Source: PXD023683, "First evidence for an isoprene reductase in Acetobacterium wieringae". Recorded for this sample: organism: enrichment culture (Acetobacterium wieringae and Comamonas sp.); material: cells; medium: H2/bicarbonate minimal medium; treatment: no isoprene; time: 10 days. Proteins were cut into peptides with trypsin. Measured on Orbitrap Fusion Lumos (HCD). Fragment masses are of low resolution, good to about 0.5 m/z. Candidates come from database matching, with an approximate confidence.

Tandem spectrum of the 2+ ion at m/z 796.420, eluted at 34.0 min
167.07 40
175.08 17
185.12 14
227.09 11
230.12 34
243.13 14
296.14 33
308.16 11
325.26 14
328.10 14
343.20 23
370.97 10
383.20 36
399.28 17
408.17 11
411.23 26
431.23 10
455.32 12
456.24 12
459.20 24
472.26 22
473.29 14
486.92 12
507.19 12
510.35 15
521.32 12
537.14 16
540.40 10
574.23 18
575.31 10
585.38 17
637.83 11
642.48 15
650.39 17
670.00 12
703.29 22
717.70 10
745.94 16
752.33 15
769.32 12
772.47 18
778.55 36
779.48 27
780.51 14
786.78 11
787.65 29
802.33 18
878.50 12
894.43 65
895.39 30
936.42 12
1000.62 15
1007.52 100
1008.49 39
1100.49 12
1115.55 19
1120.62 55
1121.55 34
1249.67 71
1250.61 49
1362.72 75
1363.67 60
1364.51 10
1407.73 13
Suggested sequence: TKLEILDEEFQAR (0.99)
PTMs: none | Molecular formula: C70H114N18O24 | Intensity explained: 53% | Backbone bonds with an ion: 9 of 12
Fragment matches: 1007.52 is y8 | 1362.72 is y11 | 1249.67 is y10 | 894.43 is y7 | 1363.67 is y11 isotope | 1120.62 is y9 | 1250.61 is y10 isotope | 1008.49 is y8 isotope | 1121.55 is y9 isotope | 230.12 is b2 | 895.39 is y7 isotope | 787.65 is precursor-18^2 | 343.20 is b3 | 472.26 is b4 | 175.08 is y1 | 650.39 is y5 | 585.38 is b5 | 745.94 is y12^2 | 325.26 is b3-18 | 521.32 is y4 | 455.32 is b4-17